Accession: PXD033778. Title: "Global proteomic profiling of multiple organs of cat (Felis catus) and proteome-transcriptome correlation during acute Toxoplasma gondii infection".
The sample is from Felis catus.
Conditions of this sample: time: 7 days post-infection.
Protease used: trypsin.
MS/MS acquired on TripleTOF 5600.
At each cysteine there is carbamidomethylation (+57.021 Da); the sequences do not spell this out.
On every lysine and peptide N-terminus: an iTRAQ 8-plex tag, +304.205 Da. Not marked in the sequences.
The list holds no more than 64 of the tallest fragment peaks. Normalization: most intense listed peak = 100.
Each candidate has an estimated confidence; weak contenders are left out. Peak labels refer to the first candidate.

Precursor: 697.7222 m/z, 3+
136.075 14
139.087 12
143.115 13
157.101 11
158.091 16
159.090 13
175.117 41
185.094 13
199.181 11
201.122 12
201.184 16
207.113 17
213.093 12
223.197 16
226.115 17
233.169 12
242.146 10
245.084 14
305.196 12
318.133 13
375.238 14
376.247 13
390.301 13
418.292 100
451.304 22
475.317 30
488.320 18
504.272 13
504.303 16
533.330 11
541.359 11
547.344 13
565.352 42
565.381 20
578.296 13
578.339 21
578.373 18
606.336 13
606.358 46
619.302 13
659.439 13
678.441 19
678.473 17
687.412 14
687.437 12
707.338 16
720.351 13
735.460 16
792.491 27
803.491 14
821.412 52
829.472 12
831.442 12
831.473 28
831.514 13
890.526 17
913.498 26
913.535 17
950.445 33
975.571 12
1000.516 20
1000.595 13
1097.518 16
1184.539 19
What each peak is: 175.117 (y1 +R); 488.320 (y4 +SLL); 687.412 (y6 +AQ); 913.498 (y8 +PE); 418.292 (b1 +L); 475.317 (b2 +G); 606.358 (b3 +M); 831.473 (b5 +PQ); 158.091 (y1-NH3); 390.301 (a1); 578.373 (a3)
Candidates:
1. LGMPQFLSPEAQSLLR (99%)
Elemental formula: C87[13C]7H155N24[15N]O26S
Mass error: -2.5 ppm
Share of listed intensity explained: 29%
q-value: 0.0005
Protein: Ribosomal protein S6 kinase (EIF1AX, A0ABI7VY58)
Location: 285-300
Residues whose order the peaks leave open: P4-Q5, F6-S8, P9-E10, A11-Q12, S13-L15